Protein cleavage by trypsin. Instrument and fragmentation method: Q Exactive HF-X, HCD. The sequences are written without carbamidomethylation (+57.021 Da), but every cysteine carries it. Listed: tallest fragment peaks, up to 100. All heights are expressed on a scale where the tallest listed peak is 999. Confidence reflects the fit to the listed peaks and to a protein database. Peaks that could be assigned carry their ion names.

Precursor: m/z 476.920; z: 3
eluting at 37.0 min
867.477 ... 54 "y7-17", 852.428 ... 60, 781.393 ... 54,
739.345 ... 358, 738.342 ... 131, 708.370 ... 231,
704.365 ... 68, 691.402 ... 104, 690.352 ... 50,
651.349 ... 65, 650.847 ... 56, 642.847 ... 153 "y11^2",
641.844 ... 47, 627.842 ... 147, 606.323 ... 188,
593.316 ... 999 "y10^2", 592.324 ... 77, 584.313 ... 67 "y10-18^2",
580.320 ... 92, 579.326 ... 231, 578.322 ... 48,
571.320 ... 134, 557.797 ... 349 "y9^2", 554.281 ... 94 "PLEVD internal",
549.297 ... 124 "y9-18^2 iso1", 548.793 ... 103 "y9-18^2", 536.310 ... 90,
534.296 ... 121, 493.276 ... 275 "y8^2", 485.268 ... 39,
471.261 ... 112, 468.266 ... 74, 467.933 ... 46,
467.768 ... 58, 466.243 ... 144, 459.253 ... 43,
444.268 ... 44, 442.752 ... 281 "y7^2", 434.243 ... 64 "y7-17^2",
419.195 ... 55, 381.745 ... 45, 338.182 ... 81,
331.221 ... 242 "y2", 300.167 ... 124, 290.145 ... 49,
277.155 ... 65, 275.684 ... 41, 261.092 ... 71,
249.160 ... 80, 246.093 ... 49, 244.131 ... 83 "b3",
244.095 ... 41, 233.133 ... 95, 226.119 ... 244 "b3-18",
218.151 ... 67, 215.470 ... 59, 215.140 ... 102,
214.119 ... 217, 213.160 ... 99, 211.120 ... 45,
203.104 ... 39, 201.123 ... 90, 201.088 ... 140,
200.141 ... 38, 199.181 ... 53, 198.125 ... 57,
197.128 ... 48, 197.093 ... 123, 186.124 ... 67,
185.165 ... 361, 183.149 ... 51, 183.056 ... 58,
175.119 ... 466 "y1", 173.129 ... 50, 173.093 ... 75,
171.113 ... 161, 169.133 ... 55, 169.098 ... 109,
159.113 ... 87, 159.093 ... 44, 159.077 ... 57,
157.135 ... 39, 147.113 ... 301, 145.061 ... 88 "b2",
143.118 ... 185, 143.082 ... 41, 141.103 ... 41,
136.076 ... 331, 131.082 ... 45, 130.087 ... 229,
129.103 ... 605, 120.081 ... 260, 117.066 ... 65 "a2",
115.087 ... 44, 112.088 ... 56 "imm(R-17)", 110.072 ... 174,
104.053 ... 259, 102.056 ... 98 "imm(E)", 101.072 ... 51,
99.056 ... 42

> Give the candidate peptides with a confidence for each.
GSVAETPLEVDRR (99%)

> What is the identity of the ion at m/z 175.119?
What appears at m/z 175.119 is y1, namely the last residue (R), charge 1+.

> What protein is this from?
Uncharacterized protein (Esi_0182_0044, D8LGZ6), residues 138 to 150.

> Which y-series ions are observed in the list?
y1, y2, y7, y8, y9, y10 and y11.

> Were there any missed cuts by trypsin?
1 altogether: after R12.